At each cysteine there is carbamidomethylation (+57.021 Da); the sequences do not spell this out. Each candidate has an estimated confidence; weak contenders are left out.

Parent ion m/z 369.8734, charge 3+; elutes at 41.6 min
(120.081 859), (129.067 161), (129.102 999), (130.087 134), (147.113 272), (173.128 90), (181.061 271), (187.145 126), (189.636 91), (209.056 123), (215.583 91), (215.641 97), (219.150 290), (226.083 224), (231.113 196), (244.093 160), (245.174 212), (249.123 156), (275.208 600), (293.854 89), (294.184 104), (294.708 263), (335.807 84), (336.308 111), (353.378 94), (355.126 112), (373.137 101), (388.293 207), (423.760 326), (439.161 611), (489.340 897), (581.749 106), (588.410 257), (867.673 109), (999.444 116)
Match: DQEVFLKTK
Conf.: 70%
Other possibilities: DQEFVLKTK (prob. 25%)
Precursor neutral mass: 1106.598 Da
Identified fragments, taking the likeliest candidate: 120.081: imm. F; 129.102: y1-H2O; 130.087: y1-NH3; 147.113: y1; 226.083: b2-H2O; 244.093: b2; 245.174: y4(2+); 355.126: b3-H2O; 373.137: b3; 423.760: y7-H2O(2+); 489.340: y4

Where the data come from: Enzyme used for proteolysis: Asp-N. Instrument: Orbitrap Exploris 480; fragmentation: HCD.